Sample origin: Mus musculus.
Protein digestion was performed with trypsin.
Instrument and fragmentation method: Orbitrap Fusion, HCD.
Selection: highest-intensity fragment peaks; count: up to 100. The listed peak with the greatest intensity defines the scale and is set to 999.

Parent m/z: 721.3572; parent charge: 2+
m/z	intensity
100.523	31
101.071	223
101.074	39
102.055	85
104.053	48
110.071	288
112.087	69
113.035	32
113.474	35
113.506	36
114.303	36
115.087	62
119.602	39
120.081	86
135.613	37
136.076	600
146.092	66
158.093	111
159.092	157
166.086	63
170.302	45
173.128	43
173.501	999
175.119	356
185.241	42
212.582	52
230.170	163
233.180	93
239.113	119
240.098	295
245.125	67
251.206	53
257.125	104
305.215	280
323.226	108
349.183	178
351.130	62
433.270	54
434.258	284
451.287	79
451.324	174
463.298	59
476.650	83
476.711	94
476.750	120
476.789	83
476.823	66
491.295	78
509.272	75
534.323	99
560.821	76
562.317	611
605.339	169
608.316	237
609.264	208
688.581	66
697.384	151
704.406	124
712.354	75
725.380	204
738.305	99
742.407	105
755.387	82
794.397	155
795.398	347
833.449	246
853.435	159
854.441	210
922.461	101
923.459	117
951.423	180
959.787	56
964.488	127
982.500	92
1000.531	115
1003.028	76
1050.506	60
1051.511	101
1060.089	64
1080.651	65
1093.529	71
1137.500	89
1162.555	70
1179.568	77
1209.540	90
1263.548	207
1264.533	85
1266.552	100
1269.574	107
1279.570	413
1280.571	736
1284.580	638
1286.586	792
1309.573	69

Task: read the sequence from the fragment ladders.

With a charge of 2+, the precursor at m/z 721.3572 amounts to 1440.700 Da as a neutral molecule.

y series | from C-terminus | start H2O + H+ (19.018):
y1 175.119: +156.101 = R
y3 349.183: +174.064 = a mass that would fit S + S
y5 609.264: +260.081 = a mass that would fit E + M
y6 738.305: +129.041 = E
y8 951.423: +213.118 = a mass that would fit G + R, or N + V
The last y ion falls 490.28 short of MH+, which corresponds to W with the terminal +304.21

Series: b; read from: N-terminus; start: a proton (1.007):
b1 491.295: +490.288 = W with the terminal +304.21
b2 605.339: +114.044 = N
b3 704.406: +99.067 = V
b4 833.449: +129.043 = E
b5 964.488: +131.039 = M
b6 1093.529: +129.041 = E
Delta (MH+ - H2O - last b): 330.17 = a gap of unknown composition

Sequence with mass gaps: (tmtpro)-WNVEME[gap 174.064]R.

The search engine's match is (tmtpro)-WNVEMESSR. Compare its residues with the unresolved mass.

174.064 = SS (calculated 174.064)
Peptide mass: 1440.699 Da (calculated).

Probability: 0.99
Peak labels: Imm-E at 102.06; Imm-M at 104.05; Imm-R-NH3 at 112.09; y1-NH3 at 158.09; Imm-W at 159.09; y1 at 175.12; y2-NH3 at 245.13; intact tag at 305.22; y3 at 349.18; a1 at 463.30; b1 at 491.30; b2 at 605.34; y5 at 609.26; b3 at 704.41; p-H2O++ at 712.35; y6 at 738.31; b4 at 833.45; y8 at 951.42; b5 at 964.49; b6 at 1093.53; b7-H2O at 1162.56